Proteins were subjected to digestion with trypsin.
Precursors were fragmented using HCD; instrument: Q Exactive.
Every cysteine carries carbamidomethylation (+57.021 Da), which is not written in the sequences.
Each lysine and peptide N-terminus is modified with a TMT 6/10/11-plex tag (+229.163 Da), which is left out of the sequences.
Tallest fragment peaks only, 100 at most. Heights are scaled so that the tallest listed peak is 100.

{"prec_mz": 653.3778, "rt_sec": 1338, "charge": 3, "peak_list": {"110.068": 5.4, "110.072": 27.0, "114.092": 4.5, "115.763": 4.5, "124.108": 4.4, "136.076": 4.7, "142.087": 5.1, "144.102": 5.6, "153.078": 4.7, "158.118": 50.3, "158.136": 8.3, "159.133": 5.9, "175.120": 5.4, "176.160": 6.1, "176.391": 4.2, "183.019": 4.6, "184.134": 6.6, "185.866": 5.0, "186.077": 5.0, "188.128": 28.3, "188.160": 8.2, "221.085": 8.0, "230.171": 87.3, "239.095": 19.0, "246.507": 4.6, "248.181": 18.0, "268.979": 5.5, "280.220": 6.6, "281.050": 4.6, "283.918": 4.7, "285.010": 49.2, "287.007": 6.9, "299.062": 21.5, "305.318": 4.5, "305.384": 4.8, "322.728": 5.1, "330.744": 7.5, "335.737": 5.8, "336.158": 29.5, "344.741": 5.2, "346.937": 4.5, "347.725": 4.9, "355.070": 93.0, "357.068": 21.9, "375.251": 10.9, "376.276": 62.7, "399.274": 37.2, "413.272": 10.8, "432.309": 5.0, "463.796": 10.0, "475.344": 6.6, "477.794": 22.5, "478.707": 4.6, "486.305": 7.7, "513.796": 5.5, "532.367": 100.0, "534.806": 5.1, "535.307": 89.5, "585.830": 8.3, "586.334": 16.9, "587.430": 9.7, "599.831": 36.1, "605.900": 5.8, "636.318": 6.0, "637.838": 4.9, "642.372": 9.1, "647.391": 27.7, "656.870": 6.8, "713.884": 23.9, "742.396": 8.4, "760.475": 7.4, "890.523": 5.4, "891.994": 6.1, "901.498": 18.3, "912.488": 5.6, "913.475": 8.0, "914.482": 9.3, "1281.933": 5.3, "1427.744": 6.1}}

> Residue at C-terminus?
K, lysine.

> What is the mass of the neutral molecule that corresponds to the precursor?
1957.112 Da. Working: subtract the proton mass 1.00728 from the m/z, then multiply by 3.

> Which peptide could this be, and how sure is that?
1. KTHEDELDGVK	firm, 99%

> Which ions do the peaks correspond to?
imm(H) 110.072
whole tag 230.171
b2-H2O^2 335.737
b2^2 344.741
y1 376.276
b3^2 413.272
y2 475.344
b4^2 477.794
y3 532.367
b5^2 535.307
b1 587.430
b6^2 599.831
y4 647.391
b8^2 713.884
b9^2 742.396
y5 760.475